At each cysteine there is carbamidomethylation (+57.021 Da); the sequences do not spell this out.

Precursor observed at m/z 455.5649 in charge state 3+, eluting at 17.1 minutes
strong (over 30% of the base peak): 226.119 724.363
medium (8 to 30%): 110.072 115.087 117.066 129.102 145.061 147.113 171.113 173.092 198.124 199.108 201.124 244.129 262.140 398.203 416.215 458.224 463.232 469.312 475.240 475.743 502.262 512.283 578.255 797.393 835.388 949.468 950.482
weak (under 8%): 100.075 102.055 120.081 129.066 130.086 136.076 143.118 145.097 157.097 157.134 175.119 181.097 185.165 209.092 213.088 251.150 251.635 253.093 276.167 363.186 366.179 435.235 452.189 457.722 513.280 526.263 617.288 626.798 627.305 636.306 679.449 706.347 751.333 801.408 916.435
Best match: SGVATPQPDLHDK
Chance of being right: 99%
Monoisotopic mass: 1363.6732 Da | Mass error: -0.2 ppm | Bonds covered: 8 of 12 | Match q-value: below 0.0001 | Measured neutral mass: 1363.673 Da | Residues whose order the peaks leave open: S1-G2, A4-T5, P6-Q7, L10-H11
Identified fragments:
m/z 110.072: imm H
m/z 117.066: a2
m/z 129.102: y1-H2O
m/z 130.086: y1-NH3
m/z 143.118: int(VA-CO)
m/z 145.061: b2
m/z 145.097: int(AT-CO)
m/z 147.113: y1
m/z 157.097: int(GV)
m/z 171.113: int(VA)
m/z 173.092: int(AT)
m/z 181.097: int(TP-H2O)
m/z 199.108: int(TP)
m/z 213.088: int(PD)
m/z 226.119: b3-H2O
m/z 244.129: b3
m/z 251.150: int(LH)
m/z 253.093: int(HD)
m/z 262.140: y2
m/z 366.179: int(DLH)
m/z 398.203: b5-H2O
m/z 416.215: b5
m/z 463.232: int(PDLH)
m/z 475.240: y8++
m/z 512.283: y4
m/z 578.255: int(PDLHD)
m/z 627.305: y5
m/z 706.347: y6-H2O
m/z 724.363: y6
m/z 835.388: b9-H2O
m/z 949.468: y8

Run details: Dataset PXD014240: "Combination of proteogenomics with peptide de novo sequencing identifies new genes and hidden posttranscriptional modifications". Biological source: Sordaria macrospora. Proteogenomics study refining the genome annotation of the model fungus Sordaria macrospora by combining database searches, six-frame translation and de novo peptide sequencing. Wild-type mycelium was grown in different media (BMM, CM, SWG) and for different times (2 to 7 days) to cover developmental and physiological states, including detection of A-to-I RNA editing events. Recorded for this sample: strain: R19027 (wild type); genotype: wild type; genome: PRJNA391581; material: mycelium; time: 7 days; medium: BMM liquid medium; method: trypsin digestion, pH 8. Digestion protease: trypsin.